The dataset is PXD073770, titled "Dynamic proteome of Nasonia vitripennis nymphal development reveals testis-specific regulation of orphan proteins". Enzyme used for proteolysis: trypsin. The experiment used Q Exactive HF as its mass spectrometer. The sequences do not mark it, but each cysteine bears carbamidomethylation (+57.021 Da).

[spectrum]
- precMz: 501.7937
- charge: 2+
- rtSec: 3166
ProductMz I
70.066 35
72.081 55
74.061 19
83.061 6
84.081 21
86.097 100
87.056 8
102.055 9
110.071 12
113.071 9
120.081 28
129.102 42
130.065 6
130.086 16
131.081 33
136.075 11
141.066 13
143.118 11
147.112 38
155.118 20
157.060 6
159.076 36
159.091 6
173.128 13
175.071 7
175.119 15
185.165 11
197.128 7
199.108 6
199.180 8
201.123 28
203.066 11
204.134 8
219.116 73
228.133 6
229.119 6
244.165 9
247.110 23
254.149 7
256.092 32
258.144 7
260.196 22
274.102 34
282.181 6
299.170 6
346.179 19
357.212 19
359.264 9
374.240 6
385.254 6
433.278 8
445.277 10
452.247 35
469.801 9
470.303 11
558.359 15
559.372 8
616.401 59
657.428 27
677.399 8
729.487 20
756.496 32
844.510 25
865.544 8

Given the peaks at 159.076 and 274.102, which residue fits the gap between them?
Peak-to-peak difference 115.026; matches aspartate (D), residue mass 115.027.

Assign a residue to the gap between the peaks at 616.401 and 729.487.
A residue mass of 113.084, that of leucine or isoleucine (L/I), matches the observed gap of 113.086.

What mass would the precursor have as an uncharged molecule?
1001.573 Da; that is (m/z − 1.00728) times 2.

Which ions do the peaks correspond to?
147.11 (y1), 260.20 (y2), 359.26 (y3), 616.40 (y6), 729.49 (y7), 844.51 (y8), 159.08 (b2), 274.10 (b3), 129.10 (y1-H2O), 130.09 (y1-NH3), 141.07 (b2-H2O), 256.09 (b3-H2O), 131.08 (a2), 173.13 (SI-CO internal), 175.07 (SD-CO internal), 201.12 (SI internal), 203.07 (SD internal), 229.12 (DL internal), 258.14 (LGS internal), 357.21 (GSIV internal), 72.08 (imm(V)), 84.08 (imm(K-NH3)), 86.10 (imm(L/I))

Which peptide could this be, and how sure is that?
1. ASDLGSIVIK (0.99)
Probably co-isolated: M[Oxidation]VVVLANLK (2+, m/z 501.80): 247.11 (b2), 346.18 (b3), 374.24 (y3), 445.28 (y4), 558.36 (y5), 657.43 (y6), 756.50 (y7)